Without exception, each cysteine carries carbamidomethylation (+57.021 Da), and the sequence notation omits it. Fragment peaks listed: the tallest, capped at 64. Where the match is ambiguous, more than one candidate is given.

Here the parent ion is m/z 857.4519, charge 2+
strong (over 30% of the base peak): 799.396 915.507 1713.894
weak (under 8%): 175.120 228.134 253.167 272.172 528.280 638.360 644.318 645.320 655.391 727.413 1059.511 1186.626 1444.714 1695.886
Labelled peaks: 175.12 is y1; 228.13 is int VQ; 253.17 is b2-NH3; 528.28 is b4; 638.36 is y6-NH3; 655.39 is y6; 799.40 is b7; 915.51 is y8; 1059.51 is b9; 1186.63 is y11; 1444.71 is y13; 1713.89 is precursor
Suggested sequence: LREEGVDPYPVGVQR
Confidence: strong, 90%
Mods: none | Molecular formula: C75H120N22O24 | Calculated mass: 1712.8846 Da | Precursor mass error: +2.7 ppm | Matched intensity: 94% | From protein: Lysine--tRNA ligase (lysX1, A0ABY3YUJ0) | Measured neutral mass: 1712.889 Da | Stretches of unproven order: L1-R2, G5-D7, P8-Y9, P10-Q14

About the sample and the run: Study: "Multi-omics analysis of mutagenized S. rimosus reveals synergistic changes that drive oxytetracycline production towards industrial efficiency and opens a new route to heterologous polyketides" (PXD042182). The biological source of the sample is Streptomyces rimosus subsp. rimosus. The sample: material: cells. The proteins had been digested by trypsin. The peptides were measured on Q Exactive HF. Note that fragments of known charge are reported as if singly charged.